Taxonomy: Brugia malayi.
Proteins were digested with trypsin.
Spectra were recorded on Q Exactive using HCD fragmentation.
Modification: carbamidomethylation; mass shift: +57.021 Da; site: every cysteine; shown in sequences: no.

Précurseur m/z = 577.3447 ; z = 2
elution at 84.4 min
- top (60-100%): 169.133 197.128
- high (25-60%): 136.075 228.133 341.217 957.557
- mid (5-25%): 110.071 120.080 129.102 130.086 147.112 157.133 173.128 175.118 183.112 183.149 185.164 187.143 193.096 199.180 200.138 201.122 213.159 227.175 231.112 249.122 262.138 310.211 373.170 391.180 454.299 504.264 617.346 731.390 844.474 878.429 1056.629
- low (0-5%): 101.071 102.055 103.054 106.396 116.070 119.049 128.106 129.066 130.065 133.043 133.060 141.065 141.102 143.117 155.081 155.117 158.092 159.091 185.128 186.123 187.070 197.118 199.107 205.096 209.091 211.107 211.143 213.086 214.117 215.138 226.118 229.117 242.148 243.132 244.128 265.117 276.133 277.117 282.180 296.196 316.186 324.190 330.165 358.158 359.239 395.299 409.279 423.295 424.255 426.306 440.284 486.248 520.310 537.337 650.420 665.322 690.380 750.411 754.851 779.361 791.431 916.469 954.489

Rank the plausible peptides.
PVLINLIEDK 0.99

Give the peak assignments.
y1 = 147.112, y2 = 262.138, y3 = 391.180, y4 = 504.264, y5 = 617.346, y6 = 731.390, y7 = 844.474, y8 = 957.557, y9 = 1056.629, b2 = 197.128, b3 = 310.211, b4 = 423.295, b5 = 537.337, b6 = 650.420, y1-H2O = 129.102, y1-NH3 = 130.086, y2-H2O = 244.128, y3-H2O = 373.170, b5-NH3 = 520.310, a2 = 169.133, a4 = 395.299, internal-VL-CO = 185.164, internal-LI-CO = 199.180, internal-IN-CO = 200.138, internal-VL = 213.159, internal-IE-CO = 215.138, internal-LI = 227.175, internal-IN = 228.133, internal-IE = 243.132, internal-LIN = 341.217, internal-IED = 358.158, internal-VLIN = 440.284, internal-LINL = 454.299, imm. E = 102.055

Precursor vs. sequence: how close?
Compared with the calculated m/z (577.3450), the error amounts to -0.5 ppm.

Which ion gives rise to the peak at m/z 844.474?
m/z 844.474 is labelled y7, which refers to the last 7 residues (INLIEDK), charge 1+.

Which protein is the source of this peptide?
Protein phosphatase PP2A regulatory subunit A (bma-paa-1, A0A0J9XLP4), residues 250 to 259.